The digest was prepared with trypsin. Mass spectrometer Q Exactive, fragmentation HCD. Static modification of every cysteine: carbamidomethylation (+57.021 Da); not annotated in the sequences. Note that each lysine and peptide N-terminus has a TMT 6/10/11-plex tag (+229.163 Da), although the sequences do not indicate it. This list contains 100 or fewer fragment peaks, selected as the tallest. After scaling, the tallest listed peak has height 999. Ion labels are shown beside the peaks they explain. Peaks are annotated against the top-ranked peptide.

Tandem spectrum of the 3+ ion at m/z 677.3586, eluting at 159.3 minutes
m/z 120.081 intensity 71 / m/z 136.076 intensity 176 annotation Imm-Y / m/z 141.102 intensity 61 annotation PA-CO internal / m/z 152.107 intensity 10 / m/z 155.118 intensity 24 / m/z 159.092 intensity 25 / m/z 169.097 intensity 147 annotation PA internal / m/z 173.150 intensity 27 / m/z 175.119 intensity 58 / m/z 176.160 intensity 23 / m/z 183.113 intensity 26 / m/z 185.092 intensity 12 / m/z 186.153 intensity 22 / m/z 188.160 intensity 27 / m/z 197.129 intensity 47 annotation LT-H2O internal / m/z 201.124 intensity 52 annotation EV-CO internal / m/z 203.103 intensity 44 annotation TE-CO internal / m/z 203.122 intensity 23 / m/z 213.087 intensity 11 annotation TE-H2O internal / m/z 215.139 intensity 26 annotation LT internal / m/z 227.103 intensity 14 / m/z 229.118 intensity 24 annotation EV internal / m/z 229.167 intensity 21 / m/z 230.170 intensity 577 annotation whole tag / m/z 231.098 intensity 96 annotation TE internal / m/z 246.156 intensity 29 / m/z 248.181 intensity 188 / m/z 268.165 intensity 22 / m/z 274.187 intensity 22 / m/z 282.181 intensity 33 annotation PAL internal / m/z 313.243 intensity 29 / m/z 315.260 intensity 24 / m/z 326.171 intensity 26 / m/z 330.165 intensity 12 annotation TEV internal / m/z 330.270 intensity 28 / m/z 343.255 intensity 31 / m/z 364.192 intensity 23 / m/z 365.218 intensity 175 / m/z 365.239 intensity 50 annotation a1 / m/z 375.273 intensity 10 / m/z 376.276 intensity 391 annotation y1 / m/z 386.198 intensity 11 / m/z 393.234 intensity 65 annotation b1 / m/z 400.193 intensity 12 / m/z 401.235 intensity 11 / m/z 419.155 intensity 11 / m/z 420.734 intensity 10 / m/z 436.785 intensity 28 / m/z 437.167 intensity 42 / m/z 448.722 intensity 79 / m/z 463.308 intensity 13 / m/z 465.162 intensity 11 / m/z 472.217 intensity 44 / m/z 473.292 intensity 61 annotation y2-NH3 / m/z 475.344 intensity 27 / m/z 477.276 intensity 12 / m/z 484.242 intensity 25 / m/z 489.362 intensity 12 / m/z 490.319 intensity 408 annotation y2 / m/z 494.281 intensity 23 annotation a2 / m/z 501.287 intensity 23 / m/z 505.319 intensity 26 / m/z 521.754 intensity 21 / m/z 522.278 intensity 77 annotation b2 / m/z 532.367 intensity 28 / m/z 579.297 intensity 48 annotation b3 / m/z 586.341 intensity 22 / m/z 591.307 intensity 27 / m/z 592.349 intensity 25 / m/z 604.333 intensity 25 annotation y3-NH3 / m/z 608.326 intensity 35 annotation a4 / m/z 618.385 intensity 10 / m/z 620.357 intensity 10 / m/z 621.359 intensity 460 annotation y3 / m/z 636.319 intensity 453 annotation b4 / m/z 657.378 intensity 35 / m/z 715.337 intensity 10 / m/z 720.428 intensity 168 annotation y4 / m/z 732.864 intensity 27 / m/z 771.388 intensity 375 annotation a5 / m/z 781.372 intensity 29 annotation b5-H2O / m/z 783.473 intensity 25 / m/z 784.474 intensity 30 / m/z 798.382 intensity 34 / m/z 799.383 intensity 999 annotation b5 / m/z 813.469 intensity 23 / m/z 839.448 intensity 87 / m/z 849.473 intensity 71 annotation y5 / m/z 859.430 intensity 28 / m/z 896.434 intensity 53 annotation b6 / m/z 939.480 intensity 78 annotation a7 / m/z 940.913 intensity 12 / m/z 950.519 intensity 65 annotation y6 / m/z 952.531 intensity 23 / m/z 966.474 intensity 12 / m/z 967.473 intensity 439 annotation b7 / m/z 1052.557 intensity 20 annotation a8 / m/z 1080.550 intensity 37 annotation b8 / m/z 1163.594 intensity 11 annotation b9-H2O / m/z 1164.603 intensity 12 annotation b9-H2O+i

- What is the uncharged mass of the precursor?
  Neutral mass: 2029.054 Da; formula: (m/z − 1.00728) × 3.

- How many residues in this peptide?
  The peptide is 14 residues long.

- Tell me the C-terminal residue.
  Lysine (K)

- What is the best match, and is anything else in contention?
  YEGGYPALTEVMNK
Assignment confidence: 99%
Close rivals: none found

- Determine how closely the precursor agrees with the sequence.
  With a calculated m/z of 677.3605, the error comes to -2.8 ppm.

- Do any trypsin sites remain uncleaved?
  No missed sites.

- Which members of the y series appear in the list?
  y1, y2, y3, y4, y5 and y6.